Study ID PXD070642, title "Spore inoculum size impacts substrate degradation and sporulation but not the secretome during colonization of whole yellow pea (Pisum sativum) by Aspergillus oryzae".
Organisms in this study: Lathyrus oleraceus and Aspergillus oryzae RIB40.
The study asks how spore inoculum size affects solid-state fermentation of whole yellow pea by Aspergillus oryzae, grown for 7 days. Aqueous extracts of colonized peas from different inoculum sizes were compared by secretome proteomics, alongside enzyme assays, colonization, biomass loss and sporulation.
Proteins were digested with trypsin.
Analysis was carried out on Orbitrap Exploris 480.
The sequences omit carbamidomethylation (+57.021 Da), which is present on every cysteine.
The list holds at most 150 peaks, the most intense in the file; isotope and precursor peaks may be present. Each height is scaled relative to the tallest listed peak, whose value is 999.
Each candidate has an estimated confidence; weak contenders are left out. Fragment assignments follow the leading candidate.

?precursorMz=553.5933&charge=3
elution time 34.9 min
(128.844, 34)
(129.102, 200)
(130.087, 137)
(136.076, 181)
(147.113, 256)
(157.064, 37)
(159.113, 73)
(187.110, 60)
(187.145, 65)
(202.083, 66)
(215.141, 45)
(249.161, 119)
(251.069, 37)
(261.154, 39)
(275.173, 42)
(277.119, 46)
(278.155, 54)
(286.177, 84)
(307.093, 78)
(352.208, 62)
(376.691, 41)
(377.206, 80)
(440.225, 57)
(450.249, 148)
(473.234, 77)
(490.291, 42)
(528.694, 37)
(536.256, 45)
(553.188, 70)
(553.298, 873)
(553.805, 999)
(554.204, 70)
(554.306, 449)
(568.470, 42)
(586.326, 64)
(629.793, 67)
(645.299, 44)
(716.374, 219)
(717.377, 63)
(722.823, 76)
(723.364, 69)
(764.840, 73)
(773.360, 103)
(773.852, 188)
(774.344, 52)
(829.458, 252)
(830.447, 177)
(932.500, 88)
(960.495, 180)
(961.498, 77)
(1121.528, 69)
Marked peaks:
- 147.113: y1 +K
- 377.206: y3 +TE
- 490.291: y4 +L
- 1121.528: y10
- 629.793: y11^2 +H
- 722.823: y13^2 +AD
- 773.360: y14^2 +T
- 215.141: b2 +IT
- 286.177: b3 +A
- 129.102: y1-H2O
- 130.087: y1-NH3
- 764.840: y14-NH3^2
- 187.145: a2
Call: ITADHGNAEEMLTEK (confidence 0.99)
PTMs: none | Elemental formula: C68H111N19O27S | Theoretical neutral mass: 1657.7618 Da | Precursor error: -2.2 ppm | Share of listed intensity explained: 20% | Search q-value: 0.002 | Termini: one end was not made by the enzyme | Order not shown by the fragments: G6-M11, T13-E14